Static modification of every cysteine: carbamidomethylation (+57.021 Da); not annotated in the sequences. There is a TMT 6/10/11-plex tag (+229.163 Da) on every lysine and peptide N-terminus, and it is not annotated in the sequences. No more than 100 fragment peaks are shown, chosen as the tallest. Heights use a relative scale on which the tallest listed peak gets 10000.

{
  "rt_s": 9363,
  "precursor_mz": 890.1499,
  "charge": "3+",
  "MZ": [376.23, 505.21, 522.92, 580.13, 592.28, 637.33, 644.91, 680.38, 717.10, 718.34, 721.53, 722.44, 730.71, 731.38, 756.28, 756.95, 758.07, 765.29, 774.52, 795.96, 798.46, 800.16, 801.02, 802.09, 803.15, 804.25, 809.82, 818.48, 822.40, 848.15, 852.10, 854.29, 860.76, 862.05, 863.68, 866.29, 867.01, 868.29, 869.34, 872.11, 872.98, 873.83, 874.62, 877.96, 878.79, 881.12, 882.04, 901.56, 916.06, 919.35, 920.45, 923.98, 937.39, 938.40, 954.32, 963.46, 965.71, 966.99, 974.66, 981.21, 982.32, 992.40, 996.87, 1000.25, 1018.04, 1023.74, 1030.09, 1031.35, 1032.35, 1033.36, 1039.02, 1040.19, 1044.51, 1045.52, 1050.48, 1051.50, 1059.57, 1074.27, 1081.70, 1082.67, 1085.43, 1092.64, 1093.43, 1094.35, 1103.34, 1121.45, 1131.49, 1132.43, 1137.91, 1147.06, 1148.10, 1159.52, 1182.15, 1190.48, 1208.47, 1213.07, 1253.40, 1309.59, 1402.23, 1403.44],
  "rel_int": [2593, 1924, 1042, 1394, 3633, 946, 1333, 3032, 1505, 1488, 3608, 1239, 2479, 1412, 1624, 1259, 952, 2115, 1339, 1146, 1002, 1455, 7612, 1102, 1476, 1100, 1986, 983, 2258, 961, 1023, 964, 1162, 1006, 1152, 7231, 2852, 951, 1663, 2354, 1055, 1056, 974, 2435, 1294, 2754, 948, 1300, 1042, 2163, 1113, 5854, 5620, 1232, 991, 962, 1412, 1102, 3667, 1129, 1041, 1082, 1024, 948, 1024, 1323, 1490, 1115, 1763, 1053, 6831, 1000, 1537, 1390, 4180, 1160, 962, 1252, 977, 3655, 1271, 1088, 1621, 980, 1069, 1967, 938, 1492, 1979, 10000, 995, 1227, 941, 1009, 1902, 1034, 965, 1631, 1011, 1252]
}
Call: QPHILLLDEATSALDTESEK [secure, 99%]
Mods: only the fixed ones
Molecular formula: C111[13C]8H196N26[15N]2O40
Calculated monoisotopic mass: 2667.4373 Da
Precursor mass error: -3.5 ppm
Matched intensity: 48%
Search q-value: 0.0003
Source protein: ATP-dependent translocase ABCB1 (ABCB1, P08183)
Organism: Homo sapiens
Observed mass: 2667.428 Da
Order not fixed by the main ion series: Q1-L5, D8-E9, E17-S18
Identified fragments:
376.23,y_1
505.21,y_2
822.40,y_5
937.39,y_6
1050.48,y_7
1121.45,y_8
1208.47,y_9
1309.59,y_10
869.34,y_14(2+)
818.48,b_5
522.92,b_7(2+)
644.91,b_9(2+)
680.38,b_10(2+)
774.52,b_12(2+)
809.82,b_13(2+)
866.29,b_14(2+)
923.98,b_15(2+)
974.66,b_16(2+)
1082.67,b_18(2+)
1147.06,b_19(2+)
919.35,y_6-H2O
801.02,b_13-H2O(2+)
592.28,y_3 or b_3
1039.02,y_17(2+) or b_17(2+)
920.45,y_6-H2O iso1
938.40,y_6 iso1
1051.50,y_7 iso1

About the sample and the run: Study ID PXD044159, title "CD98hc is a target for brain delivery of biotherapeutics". The sample was prepared from Homo sapiens. The sample was digested using trypsin. Instrument used: Orbitrap Fusion. Fragmentation used: CID. MS2 resolution: low (0.5 m/z tolerance).